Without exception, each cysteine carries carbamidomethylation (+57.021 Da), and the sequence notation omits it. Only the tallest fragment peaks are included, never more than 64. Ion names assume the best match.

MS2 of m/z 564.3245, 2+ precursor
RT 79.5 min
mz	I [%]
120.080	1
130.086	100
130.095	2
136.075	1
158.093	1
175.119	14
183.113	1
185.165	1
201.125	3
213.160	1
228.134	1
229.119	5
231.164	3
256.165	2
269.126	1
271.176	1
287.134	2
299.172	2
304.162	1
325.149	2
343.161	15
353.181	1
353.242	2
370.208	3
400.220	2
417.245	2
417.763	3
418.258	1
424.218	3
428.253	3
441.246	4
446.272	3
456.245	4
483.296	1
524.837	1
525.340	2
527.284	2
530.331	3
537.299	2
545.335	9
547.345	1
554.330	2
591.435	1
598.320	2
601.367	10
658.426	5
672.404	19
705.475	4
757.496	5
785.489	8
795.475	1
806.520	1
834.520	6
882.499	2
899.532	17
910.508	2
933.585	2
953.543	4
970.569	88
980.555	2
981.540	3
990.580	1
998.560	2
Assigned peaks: 175.119 y1 | 304.162 y2 | 417.245 y3 | 530.331 y4 | 601.367 y5 | 672.404 y6 | 785.489 y7 | 899.532 y8 | 970.569 y9 | 229.119 b2 | 343.161 b3 | 456.245 b4 | 527.284 b5 | 598.320 b6 | 158.093 y1-17 | 287.134 y2-17 | 400.220 y3-17 | 882.499 y8-17 | 325.149 b3-18 | 130.086 a1 | 201.125 a2 | 428.253 a4 | 228.134 NL internal | 256.165 LAA internal | 299.172 ANL internal | 370.208 ANLA internal
Call: [Dimethyl]-EANLAAIIER [90%]
Modifications: dimethylation on the N-terminus
Molecular formula: C49H86N14O16
Theoretical neutral mass: 1126.6346 Da
Intensity explained: 78%
Cleavages seen: 9 of 9
Protein match: Stathmin-2 (Stmn2, P55821)
Residues: 147-156
Protein's organism: Mus musculus
Stretches of unproven order: none

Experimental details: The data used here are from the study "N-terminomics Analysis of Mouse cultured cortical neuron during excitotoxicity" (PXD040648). The sample was prepared from Mus musculus. Sample conditions: strain: C57BL/6; material: primary cortical neurons (embryonic, 7 days in vitro); medium: neurobasal medium with B27; extract: N-terminal peptide enrichment (TAILS); fraction: fraction 1. Proteins were cut into peptides with trypsin. Fragmentation: HCD; instrument: LTQ Orbitrap.